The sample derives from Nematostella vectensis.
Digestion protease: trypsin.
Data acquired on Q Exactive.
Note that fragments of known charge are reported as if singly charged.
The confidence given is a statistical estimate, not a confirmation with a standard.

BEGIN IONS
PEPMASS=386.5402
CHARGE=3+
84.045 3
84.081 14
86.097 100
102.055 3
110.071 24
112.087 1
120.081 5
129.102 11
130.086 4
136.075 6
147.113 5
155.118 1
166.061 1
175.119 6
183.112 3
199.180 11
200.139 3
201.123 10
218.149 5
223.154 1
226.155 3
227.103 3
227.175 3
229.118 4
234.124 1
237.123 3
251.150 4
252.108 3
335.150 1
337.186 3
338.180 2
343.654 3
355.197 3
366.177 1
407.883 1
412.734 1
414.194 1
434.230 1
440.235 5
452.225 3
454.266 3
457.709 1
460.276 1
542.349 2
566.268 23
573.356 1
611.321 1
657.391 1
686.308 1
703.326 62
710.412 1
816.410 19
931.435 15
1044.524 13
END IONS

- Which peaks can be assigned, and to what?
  {"175.119": "y1", "338.180": "y2", "452.225": "y3", "566.268": "y4", "703.326": "y5", "816.410": "y6", "931.435": "y7", "1044.524": "y8", "227.175": "b2", "343.654": "y5-17^2+", "457.709": "y7-17^2+", "199.180": "a2", "201.123": "internal-LD-28", "223.154": "internal-IH-28", "229.118": "internal-LD", "251.150": "internal-IH", "252.108": "internal-HN", "366.177": "internal-DIH", "86.097": "imm L/I", "110.071": "imm H", "112.087": "imm R-17", "136.075": "imm Y"}

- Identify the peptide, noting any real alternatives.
  ILDIHNNYR (firm, 99%)

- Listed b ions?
  b2.

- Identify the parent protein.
  SCP domain-containing protein (NEMVEDRAFT_v1g233975, A7RH92), residues 217 to 225.